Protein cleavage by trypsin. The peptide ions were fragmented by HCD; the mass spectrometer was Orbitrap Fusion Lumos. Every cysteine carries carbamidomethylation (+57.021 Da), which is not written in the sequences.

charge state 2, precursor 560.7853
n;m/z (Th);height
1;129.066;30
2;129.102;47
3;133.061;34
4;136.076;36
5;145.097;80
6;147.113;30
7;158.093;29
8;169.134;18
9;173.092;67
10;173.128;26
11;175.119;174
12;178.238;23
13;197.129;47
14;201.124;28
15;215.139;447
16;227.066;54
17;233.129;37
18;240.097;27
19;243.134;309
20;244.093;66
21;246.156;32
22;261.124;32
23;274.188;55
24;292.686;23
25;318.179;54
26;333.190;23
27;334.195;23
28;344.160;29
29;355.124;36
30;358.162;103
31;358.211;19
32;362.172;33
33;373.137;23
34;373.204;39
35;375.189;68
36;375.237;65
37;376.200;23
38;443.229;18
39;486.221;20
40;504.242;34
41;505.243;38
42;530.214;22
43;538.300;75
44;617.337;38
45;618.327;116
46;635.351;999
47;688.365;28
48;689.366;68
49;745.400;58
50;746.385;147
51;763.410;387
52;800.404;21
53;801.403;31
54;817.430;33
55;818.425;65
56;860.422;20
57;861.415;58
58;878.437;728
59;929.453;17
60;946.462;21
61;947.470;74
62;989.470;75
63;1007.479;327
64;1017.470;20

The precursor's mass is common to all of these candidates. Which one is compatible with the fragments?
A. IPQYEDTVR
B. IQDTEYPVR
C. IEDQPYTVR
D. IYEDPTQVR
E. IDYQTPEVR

Answer: C
Matches (b and y ions) = 6 for A, 5 for B, 13 for C, 5 for D and 5 for E.

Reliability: almost certain
Fragment assignments:
  635.351 y5
  878.437 y7
  215.139 a2
  763.410 y6
  1007.479 y8
  243.134 b2
  175.119 y1
  746.385 y6-NH3
  618.327 y5-NH3
  358.162 b3
  989.470 y8-H2O
  538.300 y4
  244.093 int(DQ)
  375.237 y3
  745.400 y6-H2O
  861.415 y7-NH3
  274.188 y2
  318.179 y5^2
  373.204 y6-H2O^2
  617.337 y5-H2O
  233.129 int(PY-CO)
  355.124 int(EDQ-H2O)
  136.076 Y immonium
  504.242 y8^2
  362.172 int(PYT)
  261.124 int(PY)
  344.160 int(PYT-H2O)
  158.093 y1-NH3
  201.124 int(TV)
  173.128 int(TV-CO)
  373.137 int(EDQ)
  860.422 y7-H2O
  486.221 b4
  358.211 y3-NH3